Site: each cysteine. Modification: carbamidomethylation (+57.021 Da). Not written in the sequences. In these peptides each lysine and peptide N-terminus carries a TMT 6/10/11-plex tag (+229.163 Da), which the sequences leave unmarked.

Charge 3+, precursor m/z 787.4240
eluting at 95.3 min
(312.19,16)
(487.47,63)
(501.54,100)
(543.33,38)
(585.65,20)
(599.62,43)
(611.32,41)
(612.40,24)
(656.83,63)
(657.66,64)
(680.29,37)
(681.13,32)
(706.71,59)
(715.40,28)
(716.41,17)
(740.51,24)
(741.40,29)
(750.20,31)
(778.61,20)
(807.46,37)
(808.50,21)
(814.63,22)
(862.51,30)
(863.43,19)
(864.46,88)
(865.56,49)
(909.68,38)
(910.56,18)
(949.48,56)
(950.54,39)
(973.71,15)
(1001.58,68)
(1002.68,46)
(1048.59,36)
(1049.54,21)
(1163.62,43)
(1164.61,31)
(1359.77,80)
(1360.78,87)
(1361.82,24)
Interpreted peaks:
ion	m/z
y5	543.33
y7 +GD	715.40
y8 +F	862.51
y9 +S	949.48
y10 +V	1048.59
y11 +D	1163.62
y13 +PV	1359.77
y13^2	680.29
b3 +AFY	611.32
b5 +PV	807.46
b6 +G	864.46
b7 +H	1001.58
b7^2	501.54
b9^2 +PV	599.62
b10^2 +D	656.83
b11^2 +V	706.71
b12^2 +S	750.20
b15^2 +FGD	909.68
b13-H2O^2	814.63
y7 13C	716.41
b5 13C	808.50
y8 13C	863.43
b6 13C	865.56
y9 13C	950.54
b7 13C	1002.68
y10 13C	1049.54
y11 13C	1164.61
Putative IDs:
1. AFYPVGHPVDVSFGDLLAAR (very strong)
Calculated monoisotopic mass: 2359.2528 Da; Mass error: -1.1 ppm; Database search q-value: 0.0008; Protein's organism: Homo sapiens; Order not fixed by the main ion series: A1-Y3, P4-V5, P8-V9, G14-D15, L16-R20

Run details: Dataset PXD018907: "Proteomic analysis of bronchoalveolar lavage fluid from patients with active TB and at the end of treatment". Organism of origin: Homo sapiens. Experimental condition: material: bronchoalveolar lavage fluid supernatant; mixed groups: active TB pretreatment and end of treatment in one TMT set; extract: albumin and IgG depleted, C18 StageTip fractionated peptides; fraction: fraction 8. Digest: trypsin. These are CID spectra acquired on Orbitrap Fusion Lumos. Fragment tolerance: 0.5 m/z.